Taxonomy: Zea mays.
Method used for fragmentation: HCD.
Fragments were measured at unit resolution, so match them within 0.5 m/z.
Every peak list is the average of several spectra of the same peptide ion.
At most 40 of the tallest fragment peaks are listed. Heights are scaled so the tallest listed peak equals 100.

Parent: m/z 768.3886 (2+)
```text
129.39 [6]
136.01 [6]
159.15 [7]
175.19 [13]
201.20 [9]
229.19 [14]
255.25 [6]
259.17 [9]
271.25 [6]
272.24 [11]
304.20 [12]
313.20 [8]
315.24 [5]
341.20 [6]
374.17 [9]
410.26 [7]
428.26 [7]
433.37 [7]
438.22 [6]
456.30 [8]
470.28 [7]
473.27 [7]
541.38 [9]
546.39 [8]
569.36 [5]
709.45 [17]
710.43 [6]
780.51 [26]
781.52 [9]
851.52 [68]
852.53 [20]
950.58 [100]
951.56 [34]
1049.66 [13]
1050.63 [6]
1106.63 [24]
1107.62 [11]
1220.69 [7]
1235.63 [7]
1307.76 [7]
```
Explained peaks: 136.01: immonium Y, 175.19: y1+, 201.20: a2+, 229.19: b2+, 304.20: y2+, 433.37: y3+, 470.28: b5-NH3+, 546.39: y4+, 569.36: b6-NH3+, 709.45: y5+, 710.43: y5+ isotope, 780.51: y6+, 781.52: y6+ isotope, 851.52: y7+, 852.53: y7+ isotope, 950.58: y8+, 951.56: y8+ isotope, 1049.66: y9+, 1050.63: y9+ isotope, 1106.63: y10+, 1107.62: y10+ isotope, 1220.69: y11+, 1307.76: y12+
Plausible peptides:
1. IDSNGVVAAYLEER (firm)
PTMs: none | Elemental formula: C66H106N18O24